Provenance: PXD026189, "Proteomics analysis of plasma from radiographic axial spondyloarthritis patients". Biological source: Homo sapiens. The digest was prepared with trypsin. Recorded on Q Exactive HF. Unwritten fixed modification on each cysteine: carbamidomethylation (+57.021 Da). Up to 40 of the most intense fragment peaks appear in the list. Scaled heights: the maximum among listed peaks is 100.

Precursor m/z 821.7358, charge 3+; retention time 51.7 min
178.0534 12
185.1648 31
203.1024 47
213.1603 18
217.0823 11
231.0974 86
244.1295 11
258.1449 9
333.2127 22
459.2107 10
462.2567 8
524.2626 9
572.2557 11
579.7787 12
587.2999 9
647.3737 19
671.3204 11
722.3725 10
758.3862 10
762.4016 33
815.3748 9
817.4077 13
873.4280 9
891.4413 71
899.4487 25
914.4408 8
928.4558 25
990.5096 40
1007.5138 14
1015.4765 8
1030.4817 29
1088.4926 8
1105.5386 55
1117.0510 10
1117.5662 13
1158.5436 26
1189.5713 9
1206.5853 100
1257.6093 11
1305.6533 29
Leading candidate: TEIDKPSQMQVTDVQ(+0.98)DNSISVK (almost certain, 99%)
Modified residues: deamidation on Q15
Precursor mass error: +0.4 ppm
Share of listed intensity explained: 76%
Bonds covered: 13 of 21
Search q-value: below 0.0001
Species: Homo sapiens
Residues the ladder does not order: T1-E2, I3-D4, P6-Q8, N17-I19, S20-K22
Peak annotations: 203.1024 is a(2), 217.0823 is int. TD, 231.0974 is b(2), 244.1295 is int. DK, 333.2127 is y(3), 459.2107 is b(4), 579.7787 is b(10)++, 587.2999 is b(5), 647.3737 is y(6), 671.3204 is b(12)-NH3++, 762.4016 is y(7), 873.4280 is y(8)-H2O, 891.4413 is y(8), 899.4487 is b(8), 990.5096 is y(9), 1030.4817 is b(9), 1105.5386 is y(10), 1117.0510 is y(20)++, 1158.5436 is b(10), 1189.5713 is y(11)-NH3, 1206.5853 is y(11), 1257.6093 is b(11), 1305.6533 is y(12)